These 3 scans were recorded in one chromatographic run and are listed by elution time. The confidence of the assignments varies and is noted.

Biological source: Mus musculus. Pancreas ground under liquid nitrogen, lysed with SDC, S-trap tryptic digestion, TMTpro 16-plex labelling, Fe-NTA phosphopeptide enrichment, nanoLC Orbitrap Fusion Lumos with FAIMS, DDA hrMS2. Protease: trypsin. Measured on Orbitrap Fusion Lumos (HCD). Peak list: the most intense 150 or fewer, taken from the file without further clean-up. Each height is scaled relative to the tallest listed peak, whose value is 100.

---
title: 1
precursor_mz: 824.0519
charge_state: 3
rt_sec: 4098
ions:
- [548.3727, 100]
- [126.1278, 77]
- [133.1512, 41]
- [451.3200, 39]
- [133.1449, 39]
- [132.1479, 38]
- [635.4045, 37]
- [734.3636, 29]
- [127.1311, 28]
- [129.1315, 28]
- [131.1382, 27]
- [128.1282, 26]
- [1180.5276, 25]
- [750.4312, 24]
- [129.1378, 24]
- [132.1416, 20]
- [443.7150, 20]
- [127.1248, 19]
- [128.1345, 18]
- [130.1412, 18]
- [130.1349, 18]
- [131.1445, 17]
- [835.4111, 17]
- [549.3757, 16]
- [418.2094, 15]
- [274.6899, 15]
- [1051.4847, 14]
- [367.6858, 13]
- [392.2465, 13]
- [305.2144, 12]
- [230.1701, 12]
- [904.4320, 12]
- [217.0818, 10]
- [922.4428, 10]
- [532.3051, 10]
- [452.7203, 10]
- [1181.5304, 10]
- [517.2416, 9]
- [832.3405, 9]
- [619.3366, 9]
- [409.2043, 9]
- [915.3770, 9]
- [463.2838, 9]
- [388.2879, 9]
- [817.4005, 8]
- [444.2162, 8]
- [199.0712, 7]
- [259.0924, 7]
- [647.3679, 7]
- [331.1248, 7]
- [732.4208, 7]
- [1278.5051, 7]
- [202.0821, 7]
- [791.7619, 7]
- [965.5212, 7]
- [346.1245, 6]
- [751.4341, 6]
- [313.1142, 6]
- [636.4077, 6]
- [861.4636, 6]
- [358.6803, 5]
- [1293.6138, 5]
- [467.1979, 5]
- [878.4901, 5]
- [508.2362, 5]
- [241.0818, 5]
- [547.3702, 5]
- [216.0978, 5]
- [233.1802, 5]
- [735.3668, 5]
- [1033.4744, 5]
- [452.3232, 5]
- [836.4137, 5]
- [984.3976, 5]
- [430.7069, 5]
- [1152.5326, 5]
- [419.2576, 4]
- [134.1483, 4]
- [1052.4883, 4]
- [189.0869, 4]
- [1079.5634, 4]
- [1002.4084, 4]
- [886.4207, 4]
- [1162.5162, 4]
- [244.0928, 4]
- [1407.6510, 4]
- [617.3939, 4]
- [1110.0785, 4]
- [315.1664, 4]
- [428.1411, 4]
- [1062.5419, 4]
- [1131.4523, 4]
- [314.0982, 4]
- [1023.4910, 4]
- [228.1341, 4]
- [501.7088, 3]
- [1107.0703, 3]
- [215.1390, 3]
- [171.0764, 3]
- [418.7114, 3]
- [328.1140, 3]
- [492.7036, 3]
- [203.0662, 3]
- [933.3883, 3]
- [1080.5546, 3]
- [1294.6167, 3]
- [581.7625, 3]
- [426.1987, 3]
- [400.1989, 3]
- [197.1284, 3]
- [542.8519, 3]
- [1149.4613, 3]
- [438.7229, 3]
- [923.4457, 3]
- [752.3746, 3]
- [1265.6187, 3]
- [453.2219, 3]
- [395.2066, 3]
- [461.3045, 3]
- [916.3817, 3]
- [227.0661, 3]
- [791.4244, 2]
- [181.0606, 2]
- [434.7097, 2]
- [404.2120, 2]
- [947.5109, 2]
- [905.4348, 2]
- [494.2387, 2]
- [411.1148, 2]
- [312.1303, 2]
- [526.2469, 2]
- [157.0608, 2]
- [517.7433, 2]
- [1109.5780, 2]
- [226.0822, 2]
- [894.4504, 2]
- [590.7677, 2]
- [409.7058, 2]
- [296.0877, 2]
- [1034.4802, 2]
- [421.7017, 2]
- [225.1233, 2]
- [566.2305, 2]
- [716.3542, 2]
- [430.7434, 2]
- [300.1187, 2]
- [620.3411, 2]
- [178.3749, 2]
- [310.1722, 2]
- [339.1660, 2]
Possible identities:
1. [TMTpro]-SAS[Phospho]SDTSEELNSQDSPK[TMTpro] | likely
2. [TMTpro]-SASS[Phospho]DTSEELNSQDSPK[TMTpro] | long shot
These differ only in where the modification sits.
Species: Mus musculus
Precursor neutral mass: 2469.134 Da
Assignments for the leading candidate:
451.3200  y1
548.3727  y2
274.6899  y2++
635.4045  y3
750.4312  y4
878.4901  y5
965.5212  y6
1079.5634  y7
392.2465  b1
463.2838  b2
832.3405  b5
933.3883  b6
1149.4613  b8
1278.5051  b9
617.3939  y3-H2O
732.4208  y4-H2O
861.4636  y5-NH3
430.7434  y5-H2O++
947.5109  y6-H2O
1062.5419  y7-NH3
532.3051  b3-H3PO4
619.3366  b4-H3PO4
734.3636  b5-H3PO4
835.4111  b6-H3PO4
915.3770  b6-H2O
922.4428  b7-H3PO4
1002.4084  b7-H2O
1051.4847  b8-H3PO4
1131.4523  b8-H2O
1180.5276  b9-H3PO4
1293.6138  b10-H3PO4
1407.6510  b11-H3PO4
171.0764  internal TS-H2O
189.0869  internal TS
199.0712  internal DT-H2O
202.0821  internal NS
203.0662  internal SD
216.0978  internal SQ
217.0818  internal DT
228.1341  internal LN
241.0818  internal EE-H2O
244.0928  internal QD
259.0924  internal EE
300.1187  internal DSP
313.1142  internal SQD-H2O
315.1664  internal LNS
328.1140  internal SEE-H2O
331.1248  internal SQD
346.1245  internal SEE
305.2144  whole tag
126.1278  reporter ion
127.1248  reporter ion
127.1311  reporter ion
128.1282  reporter ion
128.1345  reporter ion
129.1315  reporter ion
129.1378  reporter ion
130.1349  reporter ion
130.1412  reporter ion
131.1382  reporter ion
131.1445  reporter ion
132.1416  reporter ion
132.1479  reporter ion
133.1449  reporter ion
133.1512  reporter ion
134.1483  reporter ion
452.3232  y1 13C
549.3757  y2 13C
620.3411  b4-H3PO4 13C
636.4077  y3 13C
735.3668  b5-H3PO4 13C
751.4341  y4 13C
836.4137  b6-H3PO4 13C
916.3817  b6-H2O 13C
923.4457  b7-H3PO4 13C
1052.4883  b8-H3PO4 13C
1181.5304  b9-H3PO4 13C
1294.6167  b10-H3PO4 13C

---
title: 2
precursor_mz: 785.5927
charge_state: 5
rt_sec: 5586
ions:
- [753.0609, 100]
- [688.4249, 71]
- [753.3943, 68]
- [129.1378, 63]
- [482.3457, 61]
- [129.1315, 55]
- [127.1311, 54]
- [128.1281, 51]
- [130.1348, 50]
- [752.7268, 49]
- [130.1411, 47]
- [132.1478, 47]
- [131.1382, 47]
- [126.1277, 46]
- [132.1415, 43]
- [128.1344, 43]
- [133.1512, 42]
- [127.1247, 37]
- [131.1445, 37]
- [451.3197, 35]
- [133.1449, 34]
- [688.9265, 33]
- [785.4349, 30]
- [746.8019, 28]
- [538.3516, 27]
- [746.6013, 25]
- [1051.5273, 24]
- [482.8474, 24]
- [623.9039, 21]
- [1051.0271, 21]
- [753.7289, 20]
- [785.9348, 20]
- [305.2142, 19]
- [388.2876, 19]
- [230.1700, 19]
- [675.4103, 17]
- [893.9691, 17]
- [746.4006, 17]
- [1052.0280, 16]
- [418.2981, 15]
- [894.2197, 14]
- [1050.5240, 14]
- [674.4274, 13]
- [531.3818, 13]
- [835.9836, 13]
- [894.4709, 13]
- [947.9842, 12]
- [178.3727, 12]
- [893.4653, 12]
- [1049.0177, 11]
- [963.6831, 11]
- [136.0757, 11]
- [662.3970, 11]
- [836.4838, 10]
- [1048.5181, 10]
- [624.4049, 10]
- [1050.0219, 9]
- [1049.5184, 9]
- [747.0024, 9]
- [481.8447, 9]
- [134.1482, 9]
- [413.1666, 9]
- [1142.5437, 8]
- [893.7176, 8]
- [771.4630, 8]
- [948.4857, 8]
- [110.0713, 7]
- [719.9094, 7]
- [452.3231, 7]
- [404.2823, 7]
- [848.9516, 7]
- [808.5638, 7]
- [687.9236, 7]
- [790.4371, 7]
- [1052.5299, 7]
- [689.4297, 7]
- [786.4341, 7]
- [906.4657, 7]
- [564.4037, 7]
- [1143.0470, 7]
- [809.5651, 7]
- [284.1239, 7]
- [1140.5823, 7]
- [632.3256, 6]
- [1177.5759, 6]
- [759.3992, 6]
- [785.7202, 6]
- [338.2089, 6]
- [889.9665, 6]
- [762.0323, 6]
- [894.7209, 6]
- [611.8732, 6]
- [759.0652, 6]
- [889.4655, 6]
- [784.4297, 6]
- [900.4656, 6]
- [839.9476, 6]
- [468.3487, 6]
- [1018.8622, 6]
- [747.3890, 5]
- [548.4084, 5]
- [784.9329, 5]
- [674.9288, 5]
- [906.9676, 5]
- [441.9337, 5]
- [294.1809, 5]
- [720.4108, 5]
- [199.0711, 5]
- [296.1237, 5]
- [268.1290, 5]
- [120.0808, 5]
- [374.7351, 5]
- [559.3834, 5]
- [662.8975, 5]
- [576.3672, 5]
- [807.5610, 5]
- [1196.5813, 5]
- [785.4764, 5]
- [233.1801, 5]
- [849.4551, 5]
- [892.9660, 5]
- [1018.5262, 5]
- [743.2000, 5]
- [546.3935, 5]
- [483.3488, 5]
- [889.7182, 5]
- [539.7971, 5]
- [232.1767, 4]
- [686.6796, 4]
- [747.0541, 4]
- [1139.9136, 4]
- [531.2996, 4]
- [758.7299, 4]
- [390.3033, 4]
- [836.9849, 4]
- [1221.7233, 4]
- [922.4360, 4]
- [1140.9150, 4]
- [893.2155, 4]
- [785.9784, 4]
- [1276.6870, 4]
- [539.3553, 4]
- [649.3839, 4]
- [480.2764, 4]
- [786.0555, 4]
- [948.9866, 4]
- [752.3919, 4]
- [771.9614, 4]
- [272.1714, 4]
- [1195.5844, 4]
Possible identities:
1. [TMTpro]-LLK[TMTpro]PGEEPS[Phospho]EYT[Phospho]DEEDTK[TMTpro]DHSK[TMTpro] | very likely
Modifications: a TMTpro tag on the N-terminus, a TMTpro tag on K3, phosphorylation on S9, phosphorylation on T12, a TMTpro tag on K18 and a TMTpro tag on K22
Elemental formula: C140[13C]28H269N31[15N]8O62P2
Species: Mus musculus
Precursor neutral mass: 3922.927 Da
Order taken from the database: P4-G5, P8-T12
Assignments:
451.3197  y1
538.3516  y2
675.4103  y3
338.2089  y3++
790.4371  y4
611.8732  y5++
662.3970  y6++
441.9337  y6+++
719.9094  y7++
480.2764  y7+++
848.9516  y9++
906.4657  y10++
418.2981  b1
531.3818  b2
963.6831  b3
482.3457  b3++
559.3834  b5++
623.9039  b6++
688.4249  b7++
839.9476  y9-H2O++
947.9842  y11-H3PO4++
771.4630  b9-H3PO4++
835.9836  b10-H3PO4++
390.3033  a1
284.1239  internal PGE
413.1666  internal PGEE
649.3839  internal DTK[TMTpro]
110.0713  H immonium
136.0757  Y immonium
305.2142  whole tag
126.1277  reporter ion
127.1247  reporter ion
127.1311  reporter ion
128.1281  reporter ion
128.1344  reporter ion
129.1315  reporter ion
129.1378  reporter ion
130.1348  reporter ion
130.1411  reporter ion
131.1382  reporter ion
131.1445  reporter ion
132.1415  reporter ion
132.1478  reporter ion
133.1449  reporter ion
133.1512  reporter ion
134.1482  reporter ion
452.3231  y1 13C
482.8474  b3++ 13C
483.3488  b3++ 13C2
539.3553  y2 13C
624.4049  b6++ 13C
662.8975  y6++ 13C
688.9265  b7++ 13C
689.4297  b7++ 13C2
720.4108  y7++ 13C
771.9614  b9-H3PO4++ 13C
836.4838  b10-H3PO4++ 13C
836.9849  b10-H3PO4++ 13C2
849.4551  y9++ 13C
906.9676  y10++ 13C
948.4857  y11-H3PO4++ 13C
948.9866  y11-H3PO4++ 13C2

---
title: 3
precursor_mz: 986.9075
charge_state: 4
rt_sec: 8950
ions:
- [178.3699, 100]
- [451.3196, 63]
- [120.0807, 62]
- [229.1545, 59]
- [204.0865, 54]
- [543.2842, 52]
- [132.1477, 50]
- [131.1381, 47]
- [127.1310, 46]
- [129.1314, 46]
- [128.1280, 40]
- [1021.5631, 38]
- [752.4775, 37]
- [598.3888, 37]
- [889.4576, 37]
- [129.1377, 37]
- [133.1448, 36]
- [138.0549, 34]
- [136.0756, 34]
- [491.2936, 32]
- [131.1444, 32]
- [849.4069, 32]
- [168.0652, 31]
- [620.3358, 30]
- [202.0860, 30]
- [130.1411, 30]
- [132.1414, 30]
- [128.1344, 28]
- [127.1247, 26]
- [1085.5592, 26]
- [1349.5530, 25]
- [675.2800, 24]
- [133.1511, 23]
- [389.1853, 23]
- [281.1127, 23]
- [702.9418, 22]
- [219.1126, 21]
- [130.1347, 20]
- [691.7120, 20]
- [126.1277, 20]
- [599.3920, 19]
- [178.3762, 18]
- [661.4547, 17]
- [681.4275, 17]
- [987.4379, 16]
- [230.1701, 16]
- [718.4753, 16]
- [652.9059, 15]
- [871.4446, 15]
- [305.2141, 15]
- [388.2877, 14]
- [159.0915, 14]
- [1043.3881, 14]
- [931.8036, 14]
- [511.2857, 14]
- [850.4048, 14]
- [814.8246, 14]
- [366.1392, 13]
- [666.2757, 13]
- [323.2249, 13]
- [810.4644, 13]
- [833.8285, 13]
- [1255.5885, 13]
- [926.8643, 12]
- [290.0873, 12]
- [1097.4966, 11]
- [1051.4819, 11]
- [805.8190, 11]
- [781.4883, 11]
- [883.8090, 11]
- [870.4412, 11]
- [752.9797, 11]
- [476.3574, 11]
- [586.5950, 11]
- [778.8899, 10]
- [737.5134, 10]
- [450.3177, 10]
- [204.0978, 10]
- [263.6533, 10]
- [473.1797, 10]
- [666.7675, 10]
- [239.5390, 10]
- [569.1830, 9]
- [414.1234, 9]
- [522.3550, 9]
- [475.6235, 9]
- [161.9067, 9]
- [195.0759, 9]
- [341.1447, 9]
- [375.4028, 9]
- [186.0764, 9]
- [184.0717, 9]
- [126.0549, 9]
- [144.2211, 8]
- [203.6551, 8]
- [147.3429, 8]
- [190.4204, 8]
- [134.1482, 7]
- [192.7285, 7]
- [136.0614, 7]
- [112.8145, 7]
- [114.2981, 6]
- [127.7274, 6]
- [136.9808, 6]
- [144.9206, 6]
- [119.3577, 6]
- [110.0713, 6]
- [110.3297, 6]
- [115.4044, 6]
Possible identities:
1. [TMTpro]-WEGGDS[Phospho]NSDDYDLESDMSNGWDPNEM[Oxidation]FK[TMTpro] | likely
2. [TMTpro]-WEGGDSNS[Phospho]DDYDLESDMSNGWDPNEM[Oxidation]FK[TMTpro] | long shot
These differ only in where the modification sits.
Species: Mus musculus
Precursor neutral mass: 3943.601 Da
Assignments for the leading candidate:
451.3196  y1
598.3888  y2
1085.5592  y6
543.2842  y6++
491.2936  b1
620.3358  b2
849.4069  b5
681.4275  y3-CH4SO
810.4644  y4-CH4SO
1021.5631  y6-CH4SO
511.2857  y6-CH4SO++
1349.5530  b10-H3PO4
341.1447  internal PNE
473.1797  internal NGWD
120.0807  F immonium
136.0756  Y immonium
159.0915  W immonium
305.2141  whole tag
126.1277  reporter ion
127.1247  reporter ion
127.1310  reporter ion
128.1280  reporter ion
128.1344  reporter ion
129.1314  reporter ion
129.1377  reporter ion
130.1347  reporter ion
130.1411  reporter ion
131.1381  reporter ion
131.1444  reporter ion
132.1414  reporter ion
132.1477  reporter ion
133.1448  reporter ion
133.1511  reporter ion
134.1482  reporter ion
599.3920  y2 13C
850.4048  b5 13C